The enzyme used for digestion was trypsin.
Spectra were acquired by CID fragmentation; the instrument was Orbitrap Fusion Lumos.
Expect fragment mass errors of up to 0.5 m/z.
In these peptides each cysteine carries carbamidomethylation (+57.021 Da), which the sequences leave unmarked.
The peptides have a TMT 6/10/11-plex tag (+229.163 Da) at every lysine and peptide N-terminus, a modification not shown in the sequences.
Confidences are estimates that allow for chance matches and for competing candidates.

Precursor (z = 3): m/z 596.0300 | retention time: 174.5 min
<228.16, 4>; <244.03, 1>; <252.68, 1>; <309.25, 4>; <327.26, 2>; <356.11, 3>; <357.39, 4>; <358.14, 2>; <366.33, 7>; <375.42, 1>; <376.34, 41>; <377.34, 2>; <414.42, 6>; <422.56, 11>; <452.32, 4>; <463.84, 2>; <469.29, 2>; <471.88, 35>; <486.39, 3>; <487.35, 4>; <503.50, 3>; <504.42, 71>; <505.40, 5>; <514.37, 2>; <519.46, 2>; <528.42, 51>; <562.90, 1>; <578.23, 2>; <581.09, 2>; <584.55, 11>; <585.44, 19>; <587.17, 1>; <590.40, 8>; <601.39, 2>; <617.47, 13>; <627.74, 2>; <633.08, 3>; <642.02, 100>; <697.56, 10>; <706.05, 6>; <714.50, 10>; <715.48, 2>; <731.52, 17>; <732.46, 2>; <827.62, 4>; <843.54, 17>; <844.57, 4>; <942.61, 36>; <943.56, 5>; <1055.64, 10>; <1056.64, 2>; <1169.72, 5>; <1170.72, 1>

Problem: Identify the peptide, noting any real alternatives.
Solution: ELELEVINLQK, probability 99%

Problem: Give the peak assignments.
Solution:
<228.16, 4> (?); <244.03, 1> (?); <252.68, 1> (?); <309.25, 4> (y3++); <327.26, 2> (?); <356.11, 3> (?); <357.39, 4> (?); <358.14, 2> (?); <366.33, 7> (y4++); <375.42, 1> (?); <376.34, 41> (y1); <377.34, 2> (y1 13C); <414.42, 6> (?); <422.56, 11> (b5++); <452.32, 4> (?); <463.84, 2> (?); <469.29, 2> (?); <471.88, 35> (b6++); <486.39, 3> (y2-H2O); <487.35, 4> (y2-NH3); <503.50, 3> (?); <504.42, 71> (y2); <505.40, 5> (y2 13C); <514.37, 2> (?); <519.46, 2> (b7-H2O++); <528.42, 51> (b7++); <562.90, 1> (?); <578.23, 2> (?); <581.09, 2> (?); <584.55, 11> (y8-H2O++); <585.44, 19> (b8++); <587.17, 1> (?); <590.40, 8> (?); <601.39, 2> (b3); <617.47, 13> (y3); <627.74, 2> (?); <633.08, 3> (b9-H2O++); <642.02, 100> (b9++); <697.56, 10> (?); <706.05, 6> (?); <714.50, 10> (b4 or y10++); <715.48, 2> (?); <731.52, 17> (y4); <732.46, 2> (y4 13C); <827.62, 4> (y5-NH3); <843.54, 17> (b5); <844.57, 4> (?); <942.61, 36> (b6); <943.56, 5> (?); <1055.64, 10> (b7); <1056.64, 2> (b7 13C); <1169.72, 5> (b8); <1170.72, 1> (b8 13C)

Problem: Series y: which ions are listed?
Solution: y1, y2, y3 and y4.

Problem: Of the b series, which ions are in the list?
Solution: b3, b5, b6, b7, b8 and b9.